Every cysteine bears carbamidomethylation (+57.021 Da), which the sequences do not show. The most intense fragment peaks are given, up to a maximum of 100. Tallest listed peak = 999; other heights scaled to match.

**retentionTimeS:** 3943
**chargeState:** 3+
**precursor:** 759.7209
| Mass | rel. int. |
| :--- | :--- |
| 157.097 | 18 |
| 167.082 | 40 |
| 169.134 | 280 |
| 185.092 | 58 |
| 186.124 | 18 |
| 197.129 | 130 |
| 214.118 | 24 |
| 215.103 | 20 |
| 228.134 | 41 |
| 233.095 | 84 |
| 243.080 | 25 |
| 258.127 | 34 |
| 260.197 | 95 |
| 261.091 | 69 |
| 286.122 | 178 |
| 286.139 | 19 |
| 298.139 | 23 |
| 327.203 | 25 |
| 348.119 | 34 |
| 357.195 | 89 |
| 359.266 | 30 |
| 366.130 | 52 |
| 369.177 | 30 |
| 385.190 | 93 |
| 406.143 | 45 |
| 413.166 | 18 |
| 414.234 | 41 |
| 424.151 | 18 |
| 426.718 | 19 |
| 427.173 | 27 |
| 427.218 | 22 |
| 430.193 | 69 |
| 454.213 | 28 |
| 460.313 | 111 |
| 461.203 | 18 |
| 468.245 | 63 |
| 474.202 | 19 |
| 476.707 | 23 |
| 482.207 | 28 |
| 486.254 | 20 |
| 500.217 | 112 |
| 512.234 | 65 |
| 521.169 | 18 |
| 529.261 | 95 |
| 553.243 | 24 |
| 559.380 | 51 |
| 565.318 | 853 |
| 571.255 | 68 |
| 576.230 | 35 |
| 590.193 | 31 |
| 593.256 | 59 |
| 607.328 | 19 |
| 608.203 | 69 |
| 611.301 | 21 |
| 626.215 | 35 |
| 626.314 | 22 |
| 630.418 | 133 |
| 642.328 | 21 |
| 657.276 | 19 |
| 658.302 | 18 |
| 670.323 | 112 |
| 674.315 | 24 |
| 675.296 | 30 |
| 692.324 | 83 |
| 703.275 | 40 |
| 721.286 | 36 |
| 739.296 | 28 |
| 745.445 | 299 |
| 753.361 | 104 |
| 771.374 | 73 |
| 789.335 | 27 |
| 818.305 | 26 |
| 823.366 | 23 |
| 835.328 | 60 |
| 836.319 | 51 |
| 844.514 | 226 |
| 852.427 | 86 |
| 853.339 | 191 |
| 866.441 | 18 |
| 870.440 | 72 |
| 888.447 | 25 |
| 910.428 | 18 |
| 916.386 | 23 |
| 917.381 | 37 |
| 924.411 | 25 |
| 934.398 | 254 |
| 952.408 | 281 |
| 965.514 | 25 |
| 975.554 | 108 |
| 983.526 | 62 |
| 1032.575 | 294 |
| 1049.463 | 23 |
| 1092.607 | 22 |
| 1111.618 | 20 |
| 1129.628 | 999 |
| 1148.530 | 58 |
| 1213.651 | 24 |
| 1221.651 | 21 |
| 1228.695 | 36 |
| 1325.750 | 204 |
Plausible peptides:
  EMYN(deam)SLNVPVPGMVDAVTVLK: 98%
Precursor error: -1.0 ppm
Share of listed intensity explained: 75%
Backbone bonds with an ion: 17 of 20
Organism: Synechocystis sp.
Fragment ions: [(1129.63, "y11"), (565.32, "y11²⁺"), (745.45, "y7"), (1032.58, "y10"), (952.41, "b8"), (169.13, "int VP-CO"), (934.40, "b8-H2O"), (844.51, "y8"), (1325.75, "y13"), (853.34, "b7"), (286.12, "int PGM"), (630.42, "y6"), (197.13, "int VP"), (500.22, "int PGMVD"), (460.31, "y4"), (975.55, "y9"), (260.20, "y2"), (385.19, "int VPGM"), (233.10, "a2"), (430.19, "int N(deam)SLN"), (261.09, "b2"), (608.20, "b5-H2O"), (571.26, "int PGMVDA"), (835.33, "b7-H2O"), (1148.53, "b10"), (366.13, "int YN(deam)S"), (836.32, "b7-NH3"), (559.38, "y5"), (406.14, "b3-H2O"), (228.13, "int LN"), (414.23, "int SLNV"), (1228.70, "y12"), (721.29, "b6-H2O"), (626.22, "b5"), (348.12, "int YN(deam)S-H2O"), (359.27, "y3"), (739.30, "b6"), (327.20, "int LNV"), (243.08, "b2-H2O"), (924.41, "a8"), (214.12, "int NV"), (1049.46, "b9"), (1111.62, "y11-H2O"), (215.10, "int VD"), (286.14, "int VDA"), (424.15, "b3"), (521.17, "b4-H2O"), (186.12, "int NV-CO")]

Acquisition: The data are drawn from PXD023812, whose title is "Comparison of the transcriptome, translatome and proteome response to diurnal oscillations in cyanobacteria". Organism of origin: Synechocystis sp. PCC 6803 substr. GT-I. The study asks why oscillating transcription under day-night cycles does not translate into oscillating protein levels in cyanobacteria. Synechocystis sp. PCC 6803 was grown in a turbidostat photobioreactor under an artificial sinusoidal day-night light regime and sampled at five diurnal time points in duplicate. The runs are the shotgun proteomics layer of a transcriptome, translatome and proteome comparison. Recorded for this sample: strain: PCC 6803 substrain GT-I; material: cells; medium: BG-11; setting: turbidostat photobioreactor, artificial day-night light regime, 7% CO2. Proteolysis: trypsin. Instrument: Q Exactive HF, HCD.